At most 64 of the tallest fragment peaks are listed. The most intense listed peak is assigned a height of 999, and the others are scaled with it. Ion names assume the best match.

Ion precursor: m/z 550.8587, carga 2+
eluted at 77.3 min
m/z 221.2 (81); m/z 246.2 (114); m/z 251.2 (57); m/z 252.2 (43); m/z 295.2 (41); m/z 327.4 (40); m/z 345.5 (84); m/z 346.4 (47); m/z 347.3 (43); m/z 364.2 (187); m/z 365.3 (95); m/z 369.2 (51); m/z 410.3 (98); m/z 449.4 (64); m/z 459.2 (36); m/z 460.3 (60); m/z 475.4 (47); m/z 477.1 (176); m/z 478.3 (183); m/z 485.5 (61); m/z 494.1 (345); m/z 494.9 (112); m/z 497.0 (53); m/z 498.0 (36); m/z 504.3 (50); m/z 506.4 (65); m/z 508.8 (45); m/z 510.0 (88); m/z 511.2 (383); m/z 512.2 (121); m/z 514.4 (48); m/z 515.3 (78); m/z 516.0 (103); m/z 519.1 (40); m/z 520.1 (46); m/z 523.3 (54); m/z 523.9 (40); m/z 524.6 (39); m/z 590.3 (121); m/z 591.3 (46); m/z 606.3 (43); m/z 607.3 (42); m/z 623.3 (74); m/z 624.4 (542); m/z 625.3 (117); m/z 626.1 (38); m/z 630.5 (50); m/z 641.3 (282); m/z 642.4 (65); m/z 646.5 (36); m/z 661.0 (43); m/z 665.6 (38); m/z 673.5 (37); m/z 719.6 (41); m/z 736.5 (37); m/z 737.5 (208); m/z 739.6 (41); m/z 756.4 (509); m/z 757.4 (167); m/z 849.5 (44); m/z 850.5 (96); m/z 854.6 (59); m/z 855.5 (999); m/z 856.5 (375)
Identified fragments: 365.3 [y3] | 478.3 [y4] | 641.3 [y5] | 756.4 [y6] | 855.5 [y7] | 494.1 [y8++] | 246.2 [b2] | 460.3 [b4] | 623.3 [b5] | 736.5 [b6] | 849.5 [b7] | 624.4 [y5-NH3] | 327.4 [b3-H2O] | 606.3 [b5-NH3] | 625.3 [y5-NH3 isotope] | 642.4 [y5 isotope] | 757.4 [y6 isotope] | 856.5 [y7 isotope]
Proposed peptides: {"LK(+4)VDYLIAR(+6)": "confident, 99%"}
PTMs: a SILAC label on K2 and a heavy SILAC label on R9; Share of listed intensity explained: 55%; Backbone bonds with an ion: 7 of 8; Source protein: Rapamycin-insensitive companion of mTOR (RICTOR, Q6R327); Taxon: Homo sapiens; Measured neutral mass: 1099.703 Da; Residues whose order the peaks leave open: A8-R9

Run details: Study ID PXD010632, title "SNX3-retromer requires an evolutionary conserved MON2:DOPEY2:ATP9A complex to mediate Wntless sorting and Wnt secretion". Sampled organism(s): Homo sapiens. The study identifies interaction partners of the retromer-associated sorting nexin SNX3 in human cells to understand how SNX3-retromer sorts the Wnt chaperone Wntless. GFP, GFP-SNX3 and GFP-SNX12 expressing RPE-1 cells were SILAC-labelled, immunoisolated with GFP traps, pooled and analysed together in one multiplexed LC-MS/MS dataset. SILAC-labelled (light/medium/heavy) RPE-1 cells lysed in NP40 buffer; GFP nanotrap immunoisolation; pooled beads eluted in LDS buffer; SDS-PAGE separation; LC-MS/MS on LTQ Orbitrap Velos. Experimental condition: strain: RPE-1; material: cell lysate; extract: GFP nanotrap immunoprecipitation; silac channels: GFP (light), GFP-SNX3 (medium), GFP-SNX12 (heavy). Cleaved with trypsin. Measured on LTQ Orbitrap Velos (CID). Fragment tolerance: 0.5 m/z.